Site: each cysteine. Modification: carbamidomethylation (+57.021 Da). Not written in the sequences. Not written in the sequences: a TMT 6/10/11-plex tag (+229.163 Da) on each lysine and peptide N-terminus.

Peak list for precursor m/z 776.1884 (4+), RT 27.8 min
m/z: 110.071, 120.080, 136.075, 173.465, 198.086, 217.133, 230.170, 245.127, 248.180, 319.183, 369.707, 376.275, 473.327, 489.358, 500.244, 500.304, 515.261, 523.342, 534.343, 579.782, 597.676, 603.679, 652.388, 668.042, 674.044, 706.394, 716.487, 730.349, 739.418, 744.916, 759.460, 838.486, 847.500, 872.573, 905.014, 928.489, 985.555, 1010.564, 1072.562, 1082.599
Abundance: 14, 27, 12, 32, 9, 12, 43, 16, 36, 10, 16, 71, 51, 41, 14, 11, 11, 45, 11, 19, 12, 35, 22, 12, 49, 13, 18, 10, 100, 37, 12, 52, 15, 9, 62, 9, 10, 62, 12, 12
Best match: GVNHTLSGLKLDDPNPFVSEFK
How sure: confident
Mods: only the fixed ones | Chemical formula: C133[13C]12H228N31[15N]3O40 | Theoretical neutral mass: 3100.7166 Da | Precursor mass error: +2.6 ppm | Bonds covered: 12 of 21 | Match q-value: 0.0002 | Protein: Alternative oxidase (CTHT_0031430, G0S4L5) | Protein positions: 178-199 | Organism: Chaetomium thermophilum | Observed mass: 3100.724 Da | Order not shown by the fragments: G1-N3, L6-D12, P14-N15
Ions assigned:
H immonium: 110.071
F immonium: 120.080
int PF-28: 217.133
cleaved tag: 230.170
int PF: 245.127
b4^2+: 319.183
b5^2+: 369.707
y1: 376.275
b3: 500.304
y2: 523.342
b13^3+: 603.679
y3: 652.388
b15^3+: 674.044
b16^3+: 706.394
y4: 739.418
y5: 838.486
b12^2+: 847.500
b13^2+: 905.014
y6: 985.555
b15^2+: 1010.564
y7: 1082.599

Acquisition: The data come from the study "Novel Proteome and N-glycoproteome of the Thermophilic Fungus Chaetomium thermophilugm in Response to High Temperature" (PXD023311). Sampled organism(s): Thermochaetoides thermophila. Sample conditions: strain: CGMCC 3.17990; material: mycelium; medium: CCM medium; time: 3 days growth; temperature: 30, 50 and 55 °C mixed in one TMT set; fraction: 10. The proteins were cleaved with trypsin. Fragmentation was carried out by HCD, with Q Exactive Plus as the instrument.